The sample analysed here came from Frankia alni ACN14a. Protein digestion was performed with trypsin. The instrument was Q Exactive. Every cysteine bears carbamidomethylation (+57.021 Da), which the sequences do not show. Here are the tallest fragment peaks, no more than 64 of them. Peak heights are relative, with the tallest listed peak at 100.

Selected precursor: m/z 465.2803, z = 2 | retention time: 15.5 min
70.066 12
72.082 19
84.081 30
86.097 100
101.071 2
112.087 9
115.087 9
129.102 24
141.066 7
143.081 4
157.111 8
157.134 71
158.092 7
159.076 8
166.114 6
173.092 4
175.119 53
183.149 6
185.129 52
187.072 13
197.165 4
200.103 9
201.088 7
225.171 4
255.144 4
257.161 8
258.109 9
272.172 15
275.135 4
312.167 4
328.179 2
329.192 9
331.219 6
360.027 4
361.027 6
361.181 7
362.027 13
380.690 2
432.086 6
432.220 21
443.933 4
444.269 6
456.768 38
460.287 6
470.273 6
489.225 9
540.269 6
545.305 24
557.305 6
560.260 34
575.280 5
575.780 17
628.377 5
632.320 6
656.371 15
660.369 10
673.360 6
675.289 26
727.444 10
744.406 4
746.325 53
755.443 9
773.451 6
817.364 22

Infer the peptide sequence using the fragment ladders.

The precursor at m/z 465.2803 with charge 2+ has a neutral mass of 928.546 Da.

y series, C-terminal end first, starting from the mass of water plus a proton (19.018):
y1 175.119: +156.101 = R
y 460.287: +285.168 = a gap (residues unknown)
y 660.369: +200.082 = a gap (could be A + E, in either order)
y 773.451: +113.082 = L/I
Subtracting the last y ion from MH+: 156.10 = R

b-ion series, N-terminus onward, starting at 1.007 (a proton):
b 470.273: +469.266 = a gap (residues unknown)
b 557.305: +87.032 = S
b 656.371: +99.066 = V
b 755.443: +99.072 = V
Difference between MH+ less water and the last b ion: 156.10 = R

Putting the steps together: RL(200.082 Da)SVVR. This is not a full sequence. Each L may be isoleucine.

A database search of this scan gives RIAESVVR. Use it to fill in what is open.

200.082 Da is AE, whose residues add up to 200.080.
Whole peptide: calculated 928.545 Da, measured 928.546.

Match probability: 0.99
Interpreted peaks:
175.119 → y1
460.287 → y4
660.369 → y6
773.451 → y7
470.273 → b4
557.305 → b5
656.371 → b6
755.443 → b7
158.092 → y1-NH3
257.161 → y2-NH3
628.377 → a6
727.444 → a7
456.768 → precursor-NH3++
72.082 → imm(V)
86.097 → imm(L/I)
112.087 → imm(R-NH3)
Probable second peptide in the scan: LAADACGPR, 2+, precursor 465.73. Ions: b2 185.129, y2 272.172, y3 329.192, y4 489.225, y5 560.260, y6 675.289, y7 746.325, y8 817.364